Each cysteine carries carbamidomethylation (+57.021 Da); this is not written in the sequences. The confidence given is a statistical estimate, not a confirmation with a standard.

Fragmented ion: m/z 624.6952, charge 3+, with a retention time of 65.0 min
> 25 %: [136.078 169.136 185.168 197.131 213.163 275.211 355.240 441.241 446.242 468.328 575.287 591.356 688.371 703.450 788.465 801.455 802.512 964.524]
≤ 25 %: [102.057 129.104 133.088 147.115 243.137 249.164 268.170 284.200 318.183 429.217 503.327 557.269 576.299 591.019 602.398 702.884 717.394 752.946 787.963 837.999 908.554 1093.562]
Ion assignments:
ion	m/z
y1+	147.115
y3+	318.183
y4+	446.242
y5+	575.287
y6+	688.371
y7+	801.455
y8+	964.524
y9+	1093.562
y12++	702.884
b2+	213.163
b3+	284.200
b4+	355.240
b5+	468.328
b9+	908.554
y1-H2O+	129.104
y4-NH3+	429.217
y5-H2O+	557.269
a2+	185.168
LE internal	243.137
PTLE internal	441.241
PTLEYI internal	717.394
Imm-E	102.057
Imm-Y	136.078
Call: IVAALPTLEYILEQNGK
Probability correct: 50%
Not ruled out: IVAALPTIEYILEQNGK - 50%
I/L variants: identical fragment masses.
Observed mass: 1871.064 Da

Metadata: Recorded for this sample: material: bacterial cells; medium: meat simulation medium; time: exponential growth phase. Enzyme used for proteolysis: trypsin. The measurements used Q Exactive HF-X as the mass spectrometer and HCD for fragmentation.